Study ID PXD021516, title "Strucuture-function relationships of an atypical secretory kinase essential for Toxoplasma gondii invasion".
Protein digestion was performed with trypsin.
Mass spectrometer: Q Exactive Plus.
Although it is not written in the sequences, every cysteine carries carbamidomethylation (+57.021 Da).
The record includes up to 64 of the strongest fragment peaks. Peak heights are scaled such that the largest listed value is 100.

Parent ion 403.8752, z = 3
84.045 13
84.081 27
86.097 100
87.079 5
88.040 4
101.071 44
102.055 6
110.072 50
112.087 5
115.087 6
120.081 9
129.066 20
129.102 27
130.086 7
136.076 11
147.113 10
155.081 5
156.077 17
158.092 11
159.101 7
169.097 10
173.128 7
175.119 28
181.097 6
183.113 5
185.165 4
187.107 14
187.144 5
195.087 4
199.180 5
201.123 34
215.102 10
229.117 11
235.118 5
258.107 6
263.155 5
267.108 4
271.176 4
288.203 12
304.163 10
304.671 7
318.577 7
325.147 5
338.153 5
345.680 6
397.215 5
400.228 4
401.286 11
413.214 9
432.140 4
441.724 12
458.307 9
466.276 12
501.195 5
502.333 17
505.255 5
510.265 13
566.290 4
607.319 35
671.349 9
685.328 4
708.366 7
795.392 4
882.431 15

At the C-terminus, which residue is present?
It is lysine (K).

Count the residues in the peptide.
Residues: 11.

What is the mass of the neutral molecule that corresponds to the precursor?
The value is 1208.604 Da, the product of (m/z − 1.00728) and 3.

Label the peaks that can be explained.
Imm-L/I (86.10) | Imm-H (110.07) | y5 (607.32) | Imm-K-NH3 (84.08) | y1-H2O (129.10) | y8 (882.43) | a2 (187.11) | y4 (510.27) | Imm-E-H2O (84.05) | b2 (215.10) | y5^2 (304.16) | y1 (147.11) | y3 (413.21) | y1-NH3 (130.09) | y6 (708.37) | y6-H2O^2 (345.68) | Imm-E (102.06) | Imm-D (88.04) | y7 (795.39)

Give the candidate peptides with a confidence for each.
VDLSSTPPHEK (confidence 0.99)

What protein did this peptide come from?
T-complex protein 1 subunit eta (TGGT1_297500, S7UKY6), residues 143 to 153.

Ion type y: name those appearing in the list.
y1, y3, y4, y5, y6, y7 and y8.